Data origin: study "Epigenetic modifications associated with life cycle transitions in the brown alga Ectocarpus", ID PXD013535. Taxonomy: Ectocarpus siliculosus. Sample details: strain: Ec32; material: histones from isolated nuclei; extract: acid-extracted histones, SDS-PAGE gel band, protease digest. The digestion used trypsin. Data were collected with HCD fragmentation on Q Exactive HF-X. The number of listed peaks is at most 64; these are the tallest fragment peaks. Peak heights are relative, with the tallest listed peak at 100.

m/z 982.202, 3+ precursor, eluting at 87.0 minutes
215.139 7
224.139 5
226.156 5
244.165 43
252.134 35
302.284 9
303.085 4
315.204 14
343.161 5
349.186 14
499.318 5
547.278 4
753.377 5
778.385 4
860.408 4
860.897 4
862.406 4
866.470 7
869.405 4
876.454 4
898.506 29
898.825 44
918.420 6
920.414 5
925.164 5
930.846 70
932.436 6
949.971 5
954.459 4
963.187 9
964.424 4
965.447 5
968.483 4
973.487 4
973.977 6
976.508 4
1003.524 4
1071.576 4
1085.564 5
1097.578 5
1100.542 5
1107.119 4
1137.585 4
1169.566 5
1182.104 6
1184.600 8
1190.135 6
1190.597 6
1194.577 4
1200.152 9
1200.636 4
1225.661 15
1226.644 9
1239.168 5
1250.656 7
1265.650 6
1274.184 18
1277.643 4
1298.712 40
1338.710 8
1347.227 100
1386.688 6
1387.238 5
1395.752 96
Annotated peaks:
244.165: y2 +PK
315.204: y3 +A
499.318: y5 +AL
1298.712: y26++
1347.227: y27++ +P
1395.752: y28++ +P
963.187: y29+++ +P
252.134: b3 +GPP
349.186: b4 +P
547.278: b6 +PT
932.436: b10
1194.577: b12 +YV
1137.585: b23++
226.156: y2-H2O
1338.710: y27-NH3++
1387.238: y28-NH3++
1071.576: b22-H2O++
1250.656: b26-NH3++
224.139: a3
976.508: prec-NH3+++
343.161: int GGEV
Possible peptides:
#1 GPPPPTGEAQYVILRAIGGEVGNTAALAPK | 0.90
Modifications: none
Matched intensity: 53%
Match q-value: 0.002
Source protein: 60S ribosomal protein L12 (Esi_0194_0014, D7FPM0)
Position in protein: 2-31
Taxon: Ectocarpus siliculosus
Residues the ladder does not order: P5-T6, G7-Q10, Y11-V12, I13-N23, T24-A25, A26-L27, P29-K30